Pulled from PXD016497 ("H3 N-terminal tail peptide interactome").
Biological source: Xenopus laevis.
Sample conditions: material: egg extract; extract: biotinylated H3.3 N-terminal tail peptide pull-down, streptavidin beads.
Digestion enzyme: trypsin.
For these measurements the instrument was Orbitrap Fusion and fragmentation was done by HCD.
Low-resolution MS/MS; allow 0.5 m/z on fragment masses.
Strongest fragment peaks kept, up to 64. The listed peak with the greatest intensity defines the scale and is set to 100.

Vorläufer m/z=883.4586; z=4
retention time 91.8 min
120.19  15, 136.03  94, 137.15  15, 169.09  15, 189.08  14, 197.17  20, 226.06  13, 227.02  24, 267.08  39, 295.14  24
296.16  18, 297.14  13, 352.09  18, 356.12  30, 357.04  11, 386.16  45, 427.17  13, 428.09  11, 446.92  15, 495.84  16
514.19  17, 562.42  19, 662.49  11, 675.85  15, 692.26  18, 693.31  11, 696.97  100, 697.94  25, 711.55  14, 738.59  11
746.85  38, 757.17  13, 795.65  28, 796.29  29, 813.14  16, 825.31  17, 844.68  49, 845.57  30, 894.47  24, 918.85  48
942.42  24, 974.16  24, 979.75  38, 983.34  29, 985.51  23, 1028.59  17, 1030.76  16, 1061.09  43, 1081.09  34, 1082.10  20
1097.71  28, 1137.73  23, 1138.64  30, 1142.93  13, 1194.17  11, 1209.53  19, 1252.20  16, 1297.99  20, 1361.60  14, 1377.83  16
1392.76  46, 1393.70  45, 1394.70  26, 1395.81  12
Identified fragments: y4 at 386.16; y5 +K at 514.19; y9 at 983.34; y13 at 1392.76; y13 2+ at 696.97; y14 2+ +V at 746.85; y16 2+ +PV at 844.68; y20 2+ at 979.75; y22 2+ +HV at 1097.71; y27 3+ at 918.85; y29 3+ +EA at 985.51; b2 +MG at 189.08; b3 +Y at 352.09; immonium Y at 136.03; y13 isotope at 1393.70
Assignment: MGYPEEAPYDAIHVGAAAPVVPQALIDQLKPGGR [0.90]
Monoisotopic mass: 3529.8028 Da
Error: +0.7 ppm
Explained intensity: 40%
Backbone bonds with an ion: 12 of 33
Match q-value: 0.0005
Residues the ladder does not order: M1-G2, P4-E5, E6-A7, P8-I12, H13-V14, G15-A18, P19-V20, P22-L25, I26-L29, P31-R34